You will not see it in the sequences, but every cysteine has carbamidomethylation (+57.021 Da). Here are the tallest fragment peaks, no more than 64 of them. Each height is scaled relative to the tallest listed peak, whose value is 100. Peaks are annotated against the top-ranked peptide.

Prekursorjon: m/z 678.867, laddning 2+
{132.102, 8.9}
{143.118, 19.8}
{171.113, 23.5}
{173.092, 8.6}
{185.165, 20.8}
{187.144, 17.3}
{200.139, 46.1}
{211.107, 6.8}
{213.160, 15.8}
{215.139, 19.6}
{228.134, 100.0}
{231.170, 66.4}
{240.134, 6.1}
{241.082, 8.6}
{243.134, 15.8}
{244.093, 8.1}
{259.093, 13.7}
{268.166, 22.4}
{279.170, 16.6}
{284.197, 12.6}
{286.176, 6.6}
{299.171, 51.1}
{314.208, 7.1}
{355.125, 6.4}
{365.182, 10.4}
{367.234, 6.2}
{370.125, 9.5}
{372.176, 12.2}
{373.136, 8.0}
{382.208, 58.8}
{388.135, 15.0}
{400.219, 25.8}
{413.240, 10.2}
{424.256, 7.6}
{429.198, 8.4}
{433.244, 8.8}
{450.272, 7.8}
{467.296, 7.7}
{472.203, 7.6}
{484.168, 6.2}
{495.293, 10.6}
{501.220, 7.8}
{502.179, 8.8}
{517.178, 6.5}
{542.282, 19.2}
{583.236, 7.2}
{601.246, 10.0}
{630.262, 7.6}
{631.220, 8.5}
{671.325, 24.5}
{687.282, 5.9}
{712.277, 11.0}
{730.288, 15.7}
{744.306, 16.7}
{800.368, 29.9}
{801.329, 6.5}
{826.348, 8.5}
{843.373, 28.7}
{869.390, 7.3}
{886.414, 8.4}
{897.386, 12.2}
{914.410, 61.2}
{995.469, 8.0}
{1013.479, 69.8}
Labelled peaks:
132.102	y1 +L
231.170	y2 +V
171.113	b2 +AV
284.197	b3 +I
413.240	b4 +E
542.282	b5 +E
671.325	b6 +E
800.368	b7 +E
914.410	b8 +N
1013.479	b9 +V
213.160	y2-18
897.386	b8-17
995.469	b9-18
143.118	a2
886.414	a8
355.125	internal EEN-18
370.125	internal EEE-18
372.176	internal IEE
373.136	internal EEN
388.135	internal EEE
472.203	internal EENV
501.220	internal IEEE
502.179	internal EEEN
517.178	internal EEEE
First choice: AVIEEEENVIVL, 0.99
Share of listed intensity explained: 41%; Protein: Protein disulfide-isomerase 2 (pdi-2, Q17770); Observed mass: 1355.719 Da; Specificity: one end was not made by the enzyme

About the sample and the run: Species: Caenorhabditis elegans. Conditions of this sample: strain: syp-4::ha(ie29); gfp::cosa-1(meIs8); genotype: HA-tagged SYP-4, GFP-tagged COSA-1; material: meiotic nuclei from germline; time: young adult (48 hours after L1); medium: peptone-enriched nematode growth medium with E. coli OP50; treatment: bait: anti-HA antibody (SYP-4::HA); extract: anti-HA immunoprecipitation, in-gel digestion. For digestion, chymotrypsin was used.